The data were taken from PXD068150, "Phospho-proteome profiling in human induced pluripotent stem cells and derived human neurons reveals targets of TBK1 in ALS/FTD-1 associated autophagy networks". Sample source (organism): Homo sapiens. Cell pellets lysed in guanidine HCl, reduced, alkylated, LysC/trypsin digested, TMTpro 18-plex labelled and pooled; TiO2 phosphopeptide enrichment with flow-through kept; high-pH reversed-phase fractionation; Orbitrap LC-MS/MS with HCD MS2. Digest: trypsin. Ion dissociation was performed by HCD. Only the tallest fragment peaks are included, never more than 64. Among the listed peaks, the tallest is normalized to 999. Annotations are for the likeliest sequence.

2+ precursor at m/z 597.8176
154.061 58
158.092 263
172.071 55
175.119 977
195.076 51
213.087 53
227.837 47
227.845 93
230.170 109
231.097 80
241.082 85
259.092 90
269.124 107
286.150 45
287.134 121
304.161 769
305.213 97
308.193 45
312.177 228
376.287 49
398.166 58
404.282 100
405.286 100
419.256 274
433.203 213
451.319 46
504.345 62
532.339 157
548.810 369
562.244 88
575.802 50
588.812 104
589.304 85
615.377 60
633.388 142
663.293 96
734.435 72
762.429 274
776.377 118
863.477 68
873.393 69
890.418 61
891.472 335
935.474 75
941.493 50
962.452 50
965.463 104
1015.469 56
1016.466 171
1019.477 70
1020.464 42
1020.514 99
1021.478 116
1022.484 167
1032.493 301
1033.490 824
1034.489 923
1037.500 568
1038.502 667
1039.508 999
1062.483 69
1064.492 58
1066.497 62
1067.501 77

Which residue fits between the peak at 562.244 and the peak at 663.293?
The observed gap, 101.049, agrees with the residue mass of threonine (T), 101.048.

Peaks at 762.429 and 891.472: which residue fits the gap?
The observed gap, 129.043, agrees with the residue mass of glutamate (E), 129.043.

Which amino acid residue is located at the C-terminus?
Arginine (R).

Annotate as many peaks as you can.
y1 +R (175.119); y2 +E (304.161); y3 +E (433.203); y4 +E (562.244); y5 +T (663.293); y6 +L (776.377); b1 +(tmtpro)-N (419.256); b2 +L (532.339); b3 +T (633.388); b4 +E (762.429); b5 +E (891.472); b6 +E (1020.514); y1-NH3 (158.092); y2-H2O (286.150); y2-NH3 (287.134); b3-H2O (615.377); a2 (504.345); a4 (734.435); a5 (863.477); precursor-H2O++ (588.812); precursor-NH3++ (589.304); whole tag (305.213)

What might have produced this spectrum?
(tmtpro)-NLTEEER
Certainty: 99%
Could also be: none found